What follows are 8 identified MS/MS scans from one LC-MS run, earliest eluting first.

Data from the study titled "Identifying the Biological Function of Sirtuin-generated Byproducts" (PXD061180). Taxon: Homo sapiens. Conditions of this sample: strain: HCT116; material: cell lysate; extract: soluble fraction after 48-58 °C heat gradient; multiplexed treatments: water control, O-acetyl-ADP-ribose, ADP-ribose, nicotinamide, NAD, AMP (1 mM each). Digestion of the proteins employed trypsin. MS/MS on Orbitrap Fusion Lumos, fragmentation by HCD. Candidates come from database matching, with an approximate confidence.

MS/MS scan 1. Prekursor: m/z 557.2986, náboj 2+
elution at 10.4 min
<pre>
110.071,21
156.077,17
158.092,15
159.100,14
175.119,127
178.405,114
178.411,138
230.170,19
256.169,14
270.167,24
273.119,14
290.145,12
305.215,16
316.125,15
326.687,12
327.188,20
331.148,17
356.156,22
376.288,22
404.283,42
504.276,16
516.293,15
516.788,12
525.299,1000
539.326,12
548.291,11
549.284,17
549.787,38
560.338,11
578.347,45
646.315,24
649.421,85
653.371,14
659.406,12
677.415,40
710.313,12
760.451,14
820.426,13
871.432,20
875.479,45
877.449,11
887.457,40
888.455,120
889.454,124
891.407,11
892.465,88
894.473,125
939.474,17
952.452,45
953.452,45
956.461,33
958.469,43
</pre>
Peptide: (tmtpro)-VSSVM(ox)DR
Confidence in the match: probable, 90%
Modifications: a TMTpro tag on the N-terminus and oxidation on M5
Formula: C39[13C]7H81N11[15N]2O16S
Intensity explained: 55%
Bond coverage: 5 of 6
Observed mass: 1112.583 Da
Identified fragments: y(1)-NH3 = 158.092, y(1) = 175.119, y(2)-NH3 = 273.119, y(2) = 290.145, tag ion = 305.215, a(1) = 376.288, b(1) = 404.283, p-CH4SO^2+ = 525.299, p-H2O^2+ = 548.291, b(3)-H2O = 560.338, b(3) = 578.347, y(6)-CH4SO = 646.315, a(4) = 649.421, b(4)-H2O = 659.406, b(4) = 677.415, y(6) = 710.313, b(5)-CH4SO = 760.451, b(6)-CH4SO = 875.479, b(6) = 939.474

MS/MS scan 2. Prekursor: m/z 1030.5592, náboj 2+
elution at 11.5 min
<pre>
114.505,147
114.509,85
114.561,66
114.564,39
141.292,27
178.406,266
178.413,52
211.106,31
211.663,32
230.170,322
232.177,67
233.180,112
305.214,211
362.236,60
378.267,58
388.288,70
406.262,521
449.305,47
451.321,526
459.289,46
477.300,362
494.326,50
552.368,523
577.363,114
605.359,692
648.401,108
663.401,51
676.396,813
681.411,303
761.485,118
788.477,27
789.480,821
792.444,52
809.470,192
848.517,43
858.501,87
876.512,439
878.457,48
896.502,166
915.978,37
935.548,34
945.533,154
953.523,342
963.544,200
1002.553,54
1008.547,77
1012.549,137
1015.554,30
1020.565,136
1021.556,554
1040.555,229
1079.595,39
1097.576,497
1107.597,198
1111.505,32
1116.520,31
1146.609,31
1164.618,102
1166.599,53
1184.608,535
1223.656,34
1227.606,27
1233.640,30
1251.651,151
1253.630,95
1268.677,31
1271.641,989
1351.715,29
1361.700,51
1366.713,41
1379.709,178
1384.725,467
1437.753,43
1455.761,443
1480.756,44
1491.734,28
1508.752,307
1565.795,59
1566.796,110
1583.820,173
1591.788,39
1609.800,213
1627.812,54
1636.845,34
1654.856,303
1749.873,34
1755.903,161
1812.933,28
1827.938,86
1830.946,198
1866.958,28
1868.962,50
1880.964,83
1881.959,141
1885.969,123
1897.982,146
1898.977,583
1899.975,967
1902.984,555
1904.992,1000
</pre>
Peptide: (tmtpro)-TAQALSSGSGSQETK(tmtpro)
Confidence in the match: confident, 99%
Modifications: a TMTpro tag on the N-terminus and a TMTpro tag on K15
Formula: C73[13C]14H148N20[15N]4O32
Intensity explained: 68%
Bond coverage: 14 of 14
Observed mass: 2059.104 Da
Identified fragments: tag ion = 305.214, a(1) = 378.267, b(1) = 406.262, a(2) = 449.305, y(1) = 451.321, b(2)-H2O = 459.289, b(2) = 477.300, y(2) = 552.368, a(3) = 577.363, b(3) = 605.359, a(4) = 648.401, y(3)-H2O = 663.401, b(4) = 676.396, y(3) = 681.411, a(5) = 761.485, b(5) = 789.480, y(4)-NH3 = 792.444, y(4) = 809.470, a(6) = 848.517, b(6)-H2O = 858.501, b(6) = 876.512, y(5) = 896.502, a(7) = 935.548, b(7)-H2O = 945.533, y(6) = 953.523, b(7) = 963.544, b(8)-H2O = 1002.553, b(8) = 1020.565, p-H2O^2+ = 1021.556, y(7) = 1040.555, a(9) = 1079.595, y(8) = 1097.576, b(9) = 1107.597, b(10)-H2O = 1146.609, b(10) = 1164.618, y(9)-H2O = 1166.599, y(9) = 1184.608, a(11) = 1223.656, b(11)-H2O = 1233.640, b(11) = 1251.651, y(10)-H2O = 1253.630, y(10) = 1271.641, a(12) = 1351.715, b(12)-H2O = 1361.700, y(11)-H2O = 1366.713, b(12) = 1379.709, y(11) = 1384.725, y(12)-H2O = 1437.753, y(12) = 1455.761, a(13) = 1480.756, b(13)-NH3 = 1491.734, b(13) = 1508.752, y(13)-NH3 = 1566.796, y(13) = 1583.820, b(14)-H2O = 1591.788, b(14) = 1609.800, y(14)-H2O = 1636.845, y(14) = 1654.856

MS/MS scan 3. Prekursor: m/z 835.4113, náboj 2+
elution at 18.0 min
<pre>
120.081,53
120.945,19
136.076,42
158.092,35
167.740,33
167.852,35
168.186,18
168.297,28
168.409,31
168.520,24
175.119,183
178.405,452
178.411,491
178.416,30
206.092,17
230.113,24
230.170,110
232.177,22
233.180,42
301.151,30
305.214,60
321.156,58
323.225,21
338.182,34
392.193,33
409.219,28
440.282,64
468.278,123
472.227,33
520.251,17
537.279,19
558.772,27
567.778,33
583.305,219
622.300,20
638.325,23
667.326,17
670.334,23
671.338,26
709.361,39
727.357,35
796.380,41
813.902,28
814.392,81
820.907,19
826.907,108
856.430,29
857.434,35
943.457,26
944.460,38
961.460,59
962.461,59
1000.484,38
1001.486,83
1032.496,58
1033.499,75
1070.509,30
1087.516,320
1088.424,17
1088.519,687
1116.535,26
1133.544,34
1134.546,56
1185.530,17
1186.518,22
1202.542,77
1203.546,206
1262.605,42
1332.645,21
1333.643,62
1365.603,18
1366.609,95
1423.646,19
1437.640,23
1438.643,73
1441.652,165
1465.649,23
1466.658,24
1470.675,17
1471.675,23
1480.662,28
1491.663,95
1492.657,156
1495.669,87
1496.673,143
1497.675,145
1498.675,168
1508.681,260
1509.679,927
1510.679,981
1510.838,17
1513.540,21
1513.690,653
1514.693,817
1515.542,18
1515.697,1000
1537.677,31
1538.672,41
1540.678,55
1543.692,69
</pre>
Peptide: (tmtpro)-YDSGSFATQAYR
Confidence in the match: confident, 99%
Modifications: a TMTpro tag on the N-terminus
Formula: C68[13C]7H109N17[15N]2O24
Intensity explained: 18%
Bond coverage: 11 of 11
Observed mass: 1668.808 Da
Identified fragments: immonium F = 120.081, immonium Y = 136.076, y(1)-NH3 = 158.092, y(1) = 175.119, tag ion = 305.214, y(2)-NH3 = 321.156, y(2) = 338.182, y(3)-NH3 = 392.193, y(3) = 409.219, a(1) = 440.282, b(1) = 468.278, y(4)-NH3 = 520.251, y(4) = 537.279, b(2) = 583.305, y(5) = 638.325, b(3) = 670.334, y(6) = 709.361, b(4) = 727.357, b(5)-H2O = 796.380, b(5) = 814.392, y(7) = 856.430, y(8) = 943.457, b(6) = 961.460, b(6) iso1 = 962.461, y(9) = 1000.484, b(7) = 1032.496, b(7) iso1 = 1033.499, y(10) = 1087.516, b(8) = 1133.544, y(11) = 1202.542, b(10) = 1332.645

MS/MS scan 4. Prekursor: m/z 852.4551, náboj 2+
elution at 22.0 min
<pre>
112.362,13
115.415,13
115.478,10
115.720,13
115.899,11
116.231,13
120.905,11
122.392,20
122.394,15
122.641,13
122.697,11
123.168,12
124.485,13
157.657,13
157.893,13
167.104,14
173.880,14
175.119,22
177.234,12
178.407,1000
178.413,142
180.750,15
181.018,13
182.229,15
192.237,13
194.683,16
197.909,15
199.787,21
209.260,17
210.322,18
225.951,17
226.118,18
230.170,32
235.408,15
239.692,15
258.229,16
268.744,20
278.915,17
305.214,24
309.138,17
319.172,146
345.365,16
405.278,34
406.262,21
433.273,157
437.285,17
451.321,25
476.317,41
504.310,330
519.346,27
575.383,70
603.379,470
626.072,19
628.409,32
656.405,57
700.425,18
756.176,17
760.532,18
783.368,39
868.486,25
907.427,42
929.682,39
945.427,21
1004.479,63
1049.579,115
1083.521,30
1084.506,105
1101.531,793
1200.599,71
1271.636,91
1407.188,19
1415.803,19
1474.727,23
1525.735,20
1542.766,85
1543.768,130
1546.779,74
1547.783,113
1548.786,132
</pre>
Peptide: (tmtpro)-QAVPPPAGFTDSGR
Confidence in the match: confident, 99%
Modifications: a TMTpro tag on the N-terminus
Formula: C69[13C]7H119N19[15N]2O23
Intensity explained: 48%
Bond coverage: 7 of 13
Observed mass: 1702.896 Da
Identified fragments: y(1) = 175.119, internal-PAG = 226.118, tag ion = 305.214, y(3) = 319.172, a(1) = 405.278, b(1) = 433.273, a(2) = 476.317, b(2) = 504.310, a(3) = 575.383, b(3) = 603.379, b(4) = 700.425, y(9) = 907.427, y(10) = 1004.479, y(11)-H2O = 1083.521, y(11)-NH3 = 1084.506, y(11) = 1101.531, y(12) = 1200.599, y(13) = 1271.636

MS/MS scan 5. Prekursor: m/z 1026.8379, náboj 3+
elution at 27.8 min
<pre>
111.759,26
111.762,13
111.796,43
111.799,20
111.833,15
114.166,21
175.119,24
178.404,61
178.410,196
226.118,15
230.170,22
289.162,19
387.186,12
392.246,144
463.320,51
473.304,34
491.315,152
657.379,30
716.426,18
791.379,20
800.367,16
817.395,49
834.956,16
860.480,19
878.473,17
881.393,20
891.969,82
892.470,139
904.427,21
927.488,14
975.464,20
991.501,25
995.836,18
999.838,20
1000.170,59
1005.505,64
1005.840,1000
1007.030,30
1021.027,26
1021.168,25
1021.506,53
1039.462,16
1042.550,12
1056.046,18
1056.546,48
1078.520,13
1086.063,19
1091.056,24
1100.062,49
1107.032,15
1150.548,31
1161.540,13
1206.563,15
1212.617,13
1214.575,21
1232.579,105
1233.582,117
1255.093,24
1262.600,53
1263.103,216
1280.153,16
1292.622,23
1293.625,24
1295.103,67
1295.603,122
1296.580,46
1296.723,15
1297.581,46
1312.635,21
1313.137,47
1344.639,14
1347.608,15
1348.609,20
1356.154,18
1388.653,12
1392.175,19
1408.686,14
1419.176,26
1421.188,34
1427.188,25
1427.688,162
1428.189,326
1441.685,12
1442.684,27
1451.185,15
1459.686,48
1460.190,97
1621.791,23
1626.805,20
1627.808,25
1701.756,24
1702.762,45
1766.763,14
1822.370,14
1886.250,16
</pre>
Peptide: (tmtpro)-SVPQSGPTVRPQEDAWASPGAYGM(ox)GGR
Confidence in the match: confident, 99%
Modifications: a TMTpro tag on the N-terminus and oxidation on M24
Formula: C126[13C]7H205N37[15N]2O43S
Intensity explained: 30%
Bond coverage: 12 of 26
Observed mass: 3077.492 Da
Identified fragments: y(1) = 175.119, y(3) = 289.162, b(1) = 392.246, a(2) = 463.320, b(2)-H2O = 473.304, b(2) = 491.315, b(10)^2+ = 657.379, b(4) = 716.426, y(9)-CH4SO = 817.395, b(6) = 860.480, y(9) = 881.393, b(14)^2+ = 891.969, b(14)^2+ iso1 = 892.470, y(10)-CH4SO = 904.427, b(15)^2+ = 927.488, y(11)-CH4SO = 975.464, p-CH4SO^3+ = 1005.505, p-NH3^3+ = 1021.168, p-NH3^3+ iso1 = 1021.506, y(11) = 1039.462, b(17)^2+ = 1056.046, b(18)-NH3^2+ = 1091.056, y(12)-CH4SO = 1161.540, y(13)-CH4SO = 1232.579, y(13)-CH4SO iso1 = 1233.582, y(13) = 1296.580, b(10)-NH3 = 1296.723, y(13) iso1 = 1297.581, y(14)-CH4SO = 1347.608, y(14)-CH4SO iso1 = 1348.609, y(17)-CH4SO = 1701.756, y(17)-CH4SO iso1 = 1702.762

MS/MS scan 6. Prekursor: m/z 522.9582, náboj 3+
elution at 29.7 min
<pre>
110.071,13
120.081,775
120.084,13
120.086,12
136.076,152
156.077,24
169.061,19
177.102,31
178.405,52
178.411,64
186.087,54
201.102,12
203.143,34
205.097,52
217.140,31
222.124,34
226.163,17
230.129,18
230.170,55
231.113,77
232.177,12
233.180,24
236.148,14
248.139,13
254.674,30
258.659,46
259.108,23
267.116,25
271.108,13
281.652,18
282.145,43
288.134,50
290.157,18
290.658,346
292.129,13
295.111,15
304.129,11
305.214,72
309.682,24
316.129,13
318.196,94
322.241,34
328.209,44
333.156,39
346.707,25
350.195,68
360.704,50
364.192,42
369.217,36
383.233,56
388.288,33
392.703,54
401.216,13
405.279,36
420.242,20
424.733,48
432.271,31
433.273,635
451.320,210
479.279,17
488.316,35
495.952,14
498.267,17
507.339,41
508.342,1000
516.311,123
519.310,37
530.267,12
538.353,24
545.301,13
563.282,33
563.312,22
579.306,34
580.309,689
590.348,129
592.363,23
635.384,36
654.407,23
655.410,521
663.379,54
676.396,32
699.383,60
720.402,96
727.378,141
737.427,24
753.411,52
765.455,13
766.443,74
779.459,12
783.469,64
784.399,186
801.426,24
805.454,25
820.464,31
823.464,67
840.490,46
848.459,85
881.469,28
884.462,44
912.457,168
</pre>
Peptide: (tmtpro)-QM(ox)FGQFGK(tmtpro)
Confidence in the match: confident, 99%
Modifications: a TMTpro tag on the N-terminus, oxidation on M2 and a TMTpro tag on K8
Formula: C59[13C]14H113N13[15N]4O18S
Intensity explained: 68%
Bond coverage: 7 of 7
Observed mass: 1565.853 Da
Identified fragments: immonium F = 120.081, internal-FG-CO = 177.102, internal-GQ = 186.087, internal-FG = 205.097, y(1)^2+ = 226.163, y(2)^2+ = 254.674, internal-M(ox)F-CO = 267.116, internal-M(ox)F = 295.111, tag ion = 305.214, y(3)^2+ = 328.209, internal-FGQ = 333.156, a(1) = 405.279, b(1) = 433.273, y(1) = 451.320, y(2) = 508.342, b(2)-CH4SO = 516.311, b(2)-NH3 = 563.282, b(2) = 580.309, y(3) = 655.410, b(3)-CH4SO = 663.379, a(3) = 699.383, b(4)-CH4SO = 720.402, b(3) = 727.378, y(4)-H2O = 765.455, y(4)-NH3 = 766.443, y(4) = 783.469, b(4) = 784.399, y(5)-NH3 = 823.464, y(5) = 840.490, b(5)-CH4SO = 848.459, a(5) = 884.462, b(5) = 912.457

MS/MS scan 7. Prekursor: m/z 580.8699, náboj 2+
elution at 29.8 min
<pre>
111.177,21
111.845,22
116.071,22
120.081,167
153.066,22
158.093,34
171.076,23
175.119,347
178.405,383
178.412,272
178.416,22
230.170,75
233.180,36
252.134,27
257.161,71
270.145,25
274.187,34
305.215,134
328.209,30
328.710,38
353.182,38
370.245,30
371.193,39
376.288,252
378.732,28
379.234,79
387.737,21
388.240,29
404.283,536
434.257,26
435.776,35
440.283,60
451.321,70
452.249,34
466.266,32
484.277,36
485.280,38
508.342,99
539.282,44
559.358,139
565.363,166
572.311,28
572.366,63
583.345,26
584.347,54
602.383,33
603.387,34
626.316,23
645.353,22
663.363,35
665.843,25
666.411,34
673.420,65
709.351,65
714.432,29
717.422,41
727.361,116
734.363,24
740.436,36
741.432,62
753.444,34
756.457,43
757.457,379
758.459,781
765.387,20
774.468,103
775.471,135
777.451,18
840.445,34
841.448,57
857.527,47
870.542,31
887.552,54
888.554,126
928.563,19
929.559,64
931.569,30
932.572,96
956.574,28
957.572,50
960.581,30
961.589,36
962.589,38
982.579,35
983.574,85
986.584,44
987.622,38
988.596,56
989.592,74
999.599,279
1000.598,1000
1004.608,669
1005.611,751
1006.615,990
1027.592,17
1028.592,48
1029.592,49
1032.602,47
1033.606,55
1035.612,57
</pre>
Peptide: (tmtpro)-VPTATLVR
Confidence in the match: confident, 98%
Modifications: a TMTpro tag on the N-terminus
Formula: C46[13C]7H94N12[15N]2O14
Intensity explained: 23%
Bond coverage: 6 of 7
Observed mass: 1159.725 Da
Identified fragments: y(1)-NH3 = 158.093, y(1) = 175.119, internal-PTA-H2O = 252.134, y(2)-NH3 = 257.161, internal-PTA = 270.145, y(2) = 274.187, tag ion = 305.215, y(3)-NH3 = 370.245, internal-PTAT = 371.193, a(1) = 376.288, y(7)^2+ = 379.234, b(1) = 404.283, internal-PTATL = 484.277, y(5) = 559.358, internal-PTATLV = 583.345, b(3) = 602.383, b(4) = 673.420, y(7)-NH3 = 740.436, b(5)-H2O = 756.457, y(7) = 757.457, b(5) = 774.468, b(6) = 887.552

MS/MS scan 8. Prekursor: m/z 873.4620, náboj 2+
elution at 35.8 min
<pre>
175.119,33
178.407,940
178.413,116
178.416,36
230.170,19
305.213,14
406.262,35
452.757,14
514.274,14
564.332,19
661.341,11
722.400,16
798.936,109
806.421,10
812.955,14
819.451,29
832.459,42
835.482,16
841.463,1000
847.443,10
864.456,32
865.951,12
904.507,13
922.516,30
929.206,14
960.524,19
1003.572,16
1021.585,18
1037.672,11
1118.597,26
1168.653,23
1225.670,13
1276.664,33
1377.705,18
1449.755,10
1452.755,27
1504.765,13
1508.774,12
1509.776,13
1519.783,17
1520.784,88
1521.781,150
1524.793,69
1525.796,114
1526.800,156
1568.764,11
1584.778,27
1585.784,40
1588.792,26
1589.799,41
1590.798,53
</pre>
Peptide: (tmtpro)-TGTGTLSVFGM(ox)QAR
Confidence in the match: probable, 90%
Modifications: a TMTpro tag on the N-terminus and oxidation on M11
Formula: C68[13C]7H125N19[15N]2O24S
Intensity explained: 38%
Bond coverage: 9 of 13
Observed mass: 1744.909 Da
Identified fragments: y(1) = 175.119, tag ion = 305.213, b(1) = 406.262, y(5)-CH4SO = 514.274, b(3) = 564.332, y(6)-CH4SO = 661.341, b(5) = 722.400, b(6) = 835.482, p-CH4SO^2+ = 841.463, y(8)-CH4SO = 847.443, p-H2O^2+ = 864.456, b(7)-H2O = 904.507, b(7) = 922.516, y(9)-CH4SO = 960.524, b(8)-H2O = 1003.572, b(8) = 1021.585, y(11)-CH4SO = 1118.597, b(9) = 1168.653, b(10) = 1225.670, y(13)-CH4SO = 1276.664